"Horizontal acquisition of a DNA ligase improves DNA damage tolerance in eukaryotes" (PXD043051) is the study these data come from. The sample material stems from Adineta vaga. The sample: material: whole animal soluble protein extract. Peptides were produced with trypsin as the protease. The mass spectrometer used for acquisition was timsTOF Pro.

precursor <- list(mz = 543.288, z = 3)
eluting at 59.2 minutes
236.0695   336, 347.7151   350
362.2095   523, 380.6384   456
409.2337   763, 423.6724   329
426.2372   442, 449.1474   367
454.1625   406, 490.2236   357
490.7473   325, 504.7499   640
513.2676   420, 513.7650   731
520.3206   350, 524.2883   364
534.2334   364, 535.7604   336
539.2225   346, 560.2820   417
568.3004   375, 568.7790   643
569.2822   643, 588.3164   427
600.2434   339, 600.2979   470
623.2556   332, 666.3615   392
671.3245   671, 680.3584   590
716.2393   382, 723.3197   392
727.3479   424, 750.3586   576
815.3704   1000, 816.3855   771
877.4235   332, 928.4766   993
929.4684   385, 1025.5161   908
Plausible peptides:
- TIFIQPIGSFDHPR | 0.90
PTMs: none
Chemical formula: C76H114N20O20
Observed mass: 1626.842 Da
Order taken from the database: T1-F3, I4-Q5, G8-S9, F10-D11, H12-R14
Assigned peaks:
362.21  b3+
409.23  y3+
504.75  y9-NH3++
513.27  y9++
568.78  y10-NH3++
569.28  y10-NH3++ isotope
671.32  y5+
815.37  y7+
928.48  y8+
1025.52  y9+